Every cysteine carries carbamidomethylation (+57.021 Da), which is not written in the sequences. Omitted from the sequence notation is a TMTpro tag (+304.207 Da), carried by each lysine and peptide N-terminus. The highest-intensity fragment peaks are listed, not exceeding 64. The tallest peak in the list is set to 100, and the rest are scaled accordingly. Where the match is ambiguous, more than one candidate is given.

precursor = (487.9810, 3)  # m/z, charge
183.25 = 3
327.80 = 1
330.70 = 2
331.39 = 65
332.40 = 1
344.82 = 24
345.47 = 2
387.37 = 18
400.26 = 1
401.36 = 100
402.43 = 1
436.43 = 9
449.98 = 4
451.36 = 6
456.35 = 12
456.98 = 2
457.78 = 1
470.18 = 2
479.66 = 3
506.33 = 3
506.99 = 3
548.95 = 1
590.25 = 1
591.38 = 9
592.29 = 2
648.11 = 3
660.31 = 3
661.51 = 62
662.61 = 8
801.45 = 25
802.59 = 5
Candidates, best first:
1. SAQPLPLK, 98%
Share of listed intensity explained: 84%; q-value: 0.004; Organism: Homo sapiens; Measured neutral mass: 1460.921 Da; Order not fixed by the main ion series: S1-Q3
Peak labels: 451.36 y1, 661.51 y3, 331.39 y3 2+, 436.43 y5 2+, 591.38 b3, 344.82 b4 2+, 801.45 b5, 401.36 b5 2+, 449.98 b6 2+, 506.33 b7 2+, 592.29 b3 isotope, 662.61 y3 isotope, 802.59 b5 isotope

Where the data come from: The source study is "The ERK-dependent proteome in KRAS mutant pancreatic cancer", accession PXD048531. The specimen is from Homo sapiens. Recorded for this sample: material: cultured cells; health: pancreatic ductal adenocarcinoma (KRAS mutant); extract: total peptides (global proteome); multiplexed conditions: SCH772984 1 uM vs vehicle (DMSO), 1 h and 24 h; fraction: 15. The proteins underwent trypsin digestion. Spectra were acquired by CID fragmentation; the instrument was Orbitrap Fusion Lumos. Fragment tolerance: 0.5 m/z.